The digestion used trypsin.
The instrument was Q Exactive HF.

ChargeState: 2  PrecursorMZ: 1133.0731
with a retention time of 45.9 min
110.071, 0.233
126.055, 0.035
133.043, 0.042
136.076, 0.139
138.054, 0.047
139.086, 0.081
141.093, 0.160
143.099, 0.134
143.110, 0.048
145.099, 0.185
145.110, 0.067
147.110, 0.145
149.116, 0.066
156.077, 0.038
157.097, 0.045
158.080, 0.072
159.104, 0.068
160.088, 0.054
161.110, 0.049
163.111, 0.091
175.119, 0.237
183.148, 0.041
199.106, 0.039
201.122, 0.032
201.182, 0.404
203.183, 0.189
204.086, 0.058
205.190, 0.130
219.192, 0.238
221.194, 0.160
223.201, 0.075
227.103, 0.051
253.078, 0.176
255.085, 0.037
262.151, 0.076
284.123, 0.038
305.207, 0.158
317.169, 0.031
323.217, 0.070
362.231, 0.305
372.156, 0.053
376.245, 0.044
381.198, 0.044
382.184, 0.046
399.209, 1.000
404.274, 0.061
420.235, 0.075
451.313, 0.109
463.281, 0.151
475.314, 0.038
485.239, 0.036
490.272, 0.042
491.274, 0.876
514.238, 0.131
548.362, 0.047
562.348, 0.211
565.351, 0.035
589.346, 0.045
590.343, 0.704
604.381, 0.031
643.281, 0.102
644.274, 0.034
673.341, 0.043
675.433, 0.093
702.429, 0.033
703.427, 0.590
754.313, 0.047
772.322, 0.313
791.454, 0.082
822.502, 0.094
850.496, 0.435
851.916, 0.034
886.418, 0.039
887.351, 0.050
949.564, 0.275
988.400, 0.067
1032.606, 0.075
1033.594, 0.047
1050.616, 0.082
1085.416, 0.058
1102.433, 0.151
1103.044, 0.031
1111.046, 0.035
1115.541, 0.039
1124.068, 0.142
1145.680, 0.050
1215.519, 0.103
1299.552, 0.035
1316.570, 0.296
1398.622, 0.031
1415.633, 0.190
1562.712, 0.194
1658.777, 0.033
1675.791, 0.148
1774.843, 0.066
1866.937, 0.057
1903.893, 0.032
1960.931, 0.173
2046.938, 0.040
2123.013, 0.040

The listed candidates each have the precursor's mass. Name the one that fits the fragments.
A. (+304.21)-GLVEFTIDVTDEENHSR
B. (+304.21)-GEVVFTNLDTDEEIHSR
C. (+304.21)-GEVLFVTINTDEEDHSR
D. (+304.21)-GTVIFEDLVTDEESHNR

(+304.21)-GEVLFVTINTDEEDHSR (C). How many b and y ions does each candidate match? 11 for A, 10 for B, 24 for C and 7 for D.

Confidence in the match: 99%
Identified fragments: 399.209 y3, 491.274 b2, 590.343 b3, 703.427 b4, 850.496 b5, 772.322 y6, 362.231 b1, 1316.570 y11, 949.564 b6, 175.119 y1, 110.071 imm. H, 562.348 a3, 1562.712 y13, 1415.633 y12, 463.281 a2, 1102.433 y9, 1675.791 y14, 1124.068 prec-H2O²⁺, 514.238 y4, 1215.519 y10, 643.281 y5, 822.502 a5, 675.433 a4, 1050.616 b7, 262.151 y2, 1032.606 b7-H2O, 988.400 y8, 1774.843 y15, 1085.416 y9-NH3, 1866.937 b14, 1145.680 b8-H2O, 887.351 y7, 754.313 y6-H2O, 382.184 y3-NH3, 381.198 y3-H2O, 1299.552 y11-NH3, 1658.777 y14-NH3, 201.122 int. VT, 1903.893 y16, 1398.622 y12-NH3